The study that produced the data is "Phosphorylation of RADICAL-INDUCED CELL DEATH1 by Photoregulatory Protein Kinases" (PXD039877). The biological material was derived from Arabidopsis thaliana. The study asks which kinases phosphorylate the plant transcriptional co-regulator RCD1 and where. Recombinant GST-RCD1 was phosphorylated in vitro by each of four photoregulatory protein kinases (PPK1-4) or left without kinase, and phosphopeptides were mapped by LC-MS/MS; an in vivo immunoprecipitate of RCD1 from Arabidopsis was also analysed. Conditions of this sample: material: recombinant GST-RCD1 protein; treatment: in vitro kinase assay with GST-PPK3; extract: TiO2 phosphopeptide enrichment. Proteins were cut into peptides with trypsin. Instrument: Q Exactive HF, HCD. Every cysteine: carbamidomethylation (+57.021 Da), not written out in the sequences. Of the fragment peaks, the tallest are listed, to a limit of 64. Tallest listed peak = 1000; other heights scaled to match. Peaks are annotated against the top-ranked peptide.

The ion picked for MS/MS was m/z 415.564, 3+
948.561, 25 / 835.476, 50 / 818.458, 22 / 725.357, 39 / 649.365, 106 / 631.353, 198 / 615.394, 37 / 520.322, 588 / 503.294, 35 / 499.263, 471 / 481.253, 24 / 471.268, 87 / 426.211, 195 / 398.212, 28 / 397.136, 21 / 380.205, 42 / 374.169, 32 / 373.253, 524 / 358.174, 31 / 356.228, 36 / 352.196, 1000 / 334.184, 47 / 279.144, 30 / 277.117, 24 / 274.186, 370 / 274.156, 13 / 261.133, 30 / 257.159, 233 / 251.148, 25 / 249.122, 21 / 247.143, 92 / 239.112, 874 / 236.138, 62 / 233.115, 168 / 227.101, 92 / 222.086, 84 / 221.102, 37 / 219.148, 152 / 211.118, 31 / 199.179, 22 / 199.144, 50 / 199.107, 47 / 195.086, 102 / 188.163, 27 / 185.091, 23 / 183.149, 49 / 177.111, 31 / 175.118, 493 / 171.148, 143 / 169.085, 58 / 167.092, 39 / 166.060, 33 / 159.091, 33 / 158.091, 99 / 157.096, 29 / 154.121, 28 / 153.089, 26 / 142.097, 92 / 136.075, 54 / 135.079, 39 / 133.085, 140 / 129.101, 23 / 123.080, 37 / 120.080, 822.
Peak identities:
ion	m/z
imm F	120.08
y1-NH3	158.09
internal VV-CO	171.15
y1	175.12
internal PE-CO	199.11
internal VV	199.14
a2	211.12
internal FV-CO	219.15
b2-H2O	221.10
internal PE	227.10
b2	239.11
internal FV	247.14
internal EF-CO	249.12
internal HI	251.15
y2-NH3	257.16
y2	274.19
internal EF	277.12
b3-H2O	334.18
b3	352.20
y3-NH3	356.23
y3	373.25
internal FPE	374.17
a4	471.27
b4-H2O	481.25
b4	499.26
y4-NH3	503.29
y4	520.32
y5-H2O	631.35
y5	649.37
b6	725.36
First choice: THIFPEFVVR
How sure: 0.99
Modified residues: none
Share of listed intensity explained: 80%
Bond coverage: 8 of 9
Precursor neutral mass: 1243.670 Da